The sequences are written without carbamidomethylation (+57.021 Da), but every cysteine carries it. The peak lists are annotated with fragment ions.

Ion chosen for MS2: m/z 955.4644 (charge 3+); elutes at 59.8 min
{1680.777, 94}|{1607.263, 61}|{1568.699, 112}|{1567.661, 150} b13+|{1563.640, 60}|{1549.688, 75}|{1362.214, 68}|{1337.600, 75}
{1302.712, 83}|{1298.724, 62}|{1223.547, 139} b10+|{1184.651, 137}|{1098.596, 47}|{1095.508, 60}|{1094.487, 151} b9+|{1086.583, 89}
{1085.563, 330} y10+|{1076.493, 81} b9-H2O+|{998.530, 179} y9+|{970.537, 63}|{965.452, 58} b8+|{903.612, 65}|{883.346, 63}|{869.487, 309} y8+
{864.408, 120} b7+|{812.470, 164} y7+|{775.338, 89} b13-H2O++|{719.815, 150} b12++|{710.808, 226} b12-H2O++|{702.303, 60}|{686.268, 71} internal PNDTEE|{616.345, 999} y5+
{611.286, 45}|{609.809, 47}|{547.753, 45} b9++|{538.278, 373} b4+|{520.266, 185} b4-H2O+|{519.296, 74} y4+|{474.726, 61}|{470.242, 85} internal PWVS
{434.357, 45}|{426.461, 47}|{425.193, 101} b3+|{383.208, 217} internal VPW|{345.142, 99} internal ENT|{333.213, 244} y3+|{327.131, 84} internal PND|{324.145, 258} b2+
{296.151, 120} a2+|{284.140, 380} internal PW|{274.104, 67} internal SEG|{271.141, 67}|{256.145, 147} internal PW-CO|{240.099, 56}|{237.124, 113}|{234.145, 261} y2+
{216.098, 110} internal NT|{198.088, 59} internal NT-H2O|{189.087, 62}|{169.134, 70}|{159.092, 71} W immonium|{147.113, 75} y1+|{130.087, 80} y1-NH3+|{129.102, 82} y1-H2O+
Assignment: HWTLPNDTEENTELVSEGPVPWVSK
Match probability: 0.99
PTMs: none; Formula: C128H190N32O43; Calculated monoisotopic mass: 2863.3665 Da; Cleavages seen: 18 of 24; Measured neutral mass: 2863.371 Da; Residues the ladder does not order: H1-W2, P5-D7, N11-T12, L14-V15, P19-V20

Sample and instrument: Biological source: Homo sapiens. Experimental condition: clinical group: histologically normal; time: adult; material: monocytes; extract: basic reversed-phase peptide fractionation; method: basic reversed-phase fractionation, LTQ Orbitrap Elite; fraction: 12. The data were collected using HCD fragmentation.